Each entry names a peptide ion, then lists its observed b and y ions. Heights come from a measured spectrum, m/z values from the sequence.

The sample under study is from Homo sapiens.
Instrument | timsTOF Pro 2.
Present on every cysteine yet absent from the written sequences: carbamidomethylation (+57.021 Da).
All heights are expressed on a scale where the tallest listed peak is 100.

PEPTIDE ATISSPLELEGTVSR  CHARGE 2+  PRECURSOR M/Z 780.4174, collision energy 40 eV
286.1761 <49%> b3
373.2082 <46%> b4
462.2671 <75%> y4
519.2885 <44%> y5
557.2930 <6%> b6
648.3311 <48%> y6
670.3770 <69%> b7
761.4152 <98%> y7
799.4196 <47%> b8
890.4578 <72%> y8
1003.5419 <67%> y9
1041.5463 <38%> b10
1100.5946 <100%> y10
1187.6266 <77%> y11
1274.6587 <39%> y12
1387.7427 <33%> y13

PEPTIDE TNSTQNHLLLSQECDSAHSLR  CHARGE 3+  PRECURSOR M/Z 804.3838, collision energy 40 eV
288.2030 <84%> y2
303.1299 <58%> b3
335.6852 <67%> y6++
473.2140 <51%> y8++
512.2939 <39%> y4
537.7353 <69%> y9++
561.7988 <66%> b10++
583.3311 <56%> y5
601.7646 <22%> y10++
605.3148 <75%> b11++
645.2806 <63%> y11++
669.3441 <45%> b12++
670.3631 <51%> y6
701.8226 <100%> y12++
733.8654 <59%> b13++
758.3646 <44%> y13++
783.3380 <51%> b7
785.3900 <67%> y7
814.9067 <94%> y14++
896.4221 <77%> b8
914.9102 <51%> b16++
940.4576 <54%> y16++
945.4207 <35%> y8
950.4287 <19%> b17++
1009.5062 <34%> b9
1018.9581 <64%> b18++
1055.0107 <56%> y18++
1074.4633 <42%> y9
1098.5267 <72%> y19++
1202.5219 <24%> y10
1402.6379 <28%> y12

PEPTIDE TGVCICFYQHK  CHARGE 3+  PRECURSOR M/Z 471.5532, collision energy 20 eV
412.2303 <19%> y3
418.1755 <21%> b4
441.7000 <37%> y6++
498.2420 <21%> y7++
531.2595 <22%> b5
575.2936 <17%> y4
578.2573 <100%> y8++
627.7916 <54%> y9++
656.3023 <50%> y10++
722.3621 <13%> y5
882.3927 <19%> y6

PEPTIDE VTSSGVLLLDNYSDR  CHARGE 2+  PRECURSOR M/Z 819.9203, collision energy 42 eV
201.1234 <100%> b2
377.1779 <34%> y3
432.2089 <37%> b5
531.2773 <55%> b6
540.2413 <82%> y4
644.3614 <50%> b7
654.2842 <51%> y5
757.4454 <65%> b8
769.3111 <37%> y6
870.5295 <30%> b9
882.3952 <68%> y7
995.4792 <51%> y8
1108.5634 <96%> y9
1207.6317 <21%> y10
1264.6532 <24%> y11
1438.7173 <8%> y13

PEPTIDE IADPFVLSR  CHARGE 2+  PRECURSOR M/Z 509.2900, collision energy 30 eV
300.1554 <67%> b3
375.2350 <45%> y3
474.3035 <44%> y4
544.2766 <33%> b5
621.3719 <43%> y5
718.4246 <100%> y6
833.4516 <38%> y7
904.4887 <37%> y8

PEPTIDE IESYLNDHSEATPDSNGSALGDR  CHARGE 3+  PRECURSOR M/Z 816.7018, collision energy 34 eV
243.1339 <46%> b2
330.1660 <58%> b3
347.1674 <61%> y3
460.2514 <13%> y4
493.2293 <56%> b4
544.7520 <94%> y11++
618.3206 <59%> y6
630.2806 <58%> b11++
675.3420 <58%> y7
729.3308 <27%> b13++
786.8442 <100%> b14++
789.3849 <47%> y8
876.4170 <55%> y9
915.8925 <47%> b17++
991.4439 <72%> y10
1088.4967 <58%> y11
1103.4858 <65%> y21++
1168.0071 <82%> y22++
1188.5167 <33%> b10
1260.5815 <40%> y13

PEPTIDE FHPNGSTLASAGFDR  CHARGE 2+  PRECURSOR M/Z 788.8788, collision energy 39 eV
285.1346 <79%> b2
494.2358 <79%> y4
640.2838 <73%> b6
652.3049 <64%> y6
723.3420 <27%> y7
741.3315 <100%> b7
836.4261 <21%> y8
937.4738 <65%> y9
1024.5059 <59%> y10
1081.5272 <17%> y11
1083.5217 <41%> b11
1195.5702 <49%> y12
1292.6229 <34%> y13
1402.6385 <46%> b14

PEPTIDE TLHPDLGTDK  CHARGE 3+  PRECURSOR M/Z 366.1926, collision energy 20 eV
215.1390 <41%> b2
262.1397 <25%> y2
282.6425 <39%> b5++
352.1979 <35%> b3
363.1874 <26%> y3
373.1900 <36%> y7++
420.2089 <75%> y4
441.7194 <94%> y8++
498.2614 <52%> y9++
533.2930 <17%> y5
564.2776 <51%> b5
648.3199 <19%> y6
677.3617 <19%> b6
734.3832 <23%> b7
745.3727 <100%> y7
835.4308 <20%> b8